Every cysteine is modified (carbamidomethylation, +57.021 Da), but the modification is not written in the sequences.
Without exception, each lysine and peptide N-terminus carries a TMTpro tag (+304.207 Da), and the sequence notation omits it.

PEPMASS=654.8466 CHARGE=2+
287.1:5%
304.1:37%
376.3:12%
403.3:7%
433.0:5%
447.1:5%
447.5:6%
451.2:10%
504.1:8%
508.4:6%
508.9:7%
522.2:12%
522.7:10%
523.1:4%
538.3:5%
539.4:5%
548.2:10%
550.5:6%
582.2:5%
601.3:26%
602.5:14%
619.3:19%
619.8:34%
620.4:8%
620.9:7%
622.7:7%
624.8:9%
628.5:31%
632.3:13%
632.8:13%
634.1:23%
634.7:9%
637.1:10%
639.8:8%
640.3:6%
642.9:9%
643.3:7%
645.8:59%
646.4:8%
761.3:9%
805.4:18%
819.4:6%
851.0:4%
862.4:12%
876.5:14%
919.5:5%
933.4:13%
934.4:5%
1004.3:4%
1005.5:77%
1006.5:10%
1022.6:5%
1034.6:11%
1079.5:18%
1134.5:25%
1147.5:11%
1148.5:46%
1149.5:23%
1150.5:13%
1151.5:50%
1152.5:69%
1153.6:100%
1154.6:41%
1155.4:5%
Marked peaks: 304.1 -> y2 +ER; 433.0 -> y3 +E; 504.1 -> y4 +A; 761.3 -> y6 +AW; 862.4 -> y7 +T; 933.4 -> y8 +A; 376.3 -> b1 +A; 447.1 -> b2 +A; 548.2 -> b3 +T; 619.3 -> b4 +A; 805.4 -> b5 +W; 876.5 -> b6 +A; 1005.5 -> b7 +E; 1134.5 -> b8 +E; 287.1 -> y2-NH3; 601.3 -> b4-H2O; 645.8 -> precursor-H2O²⁺; 934.4 -> y8 13C; 1006.5 -> b7 13C
Call: AATAWAEER
Match confidence: 0.99
Mass error: -0.6 ppm | Bonds covered: 8 of 8 | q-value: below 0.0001

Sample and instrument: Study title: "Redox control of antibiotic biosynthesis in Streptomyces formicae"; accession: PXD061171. Organism: Streptomyces formicae. Experimental condition: material: whole-cell biomass; medium: SFM agar; time: 5 days growth. Protease used: trypsin. Instrument = Orbitrap Eclipse; fragmentation = CID. Fragment m/z values are accurate only to about 0.5.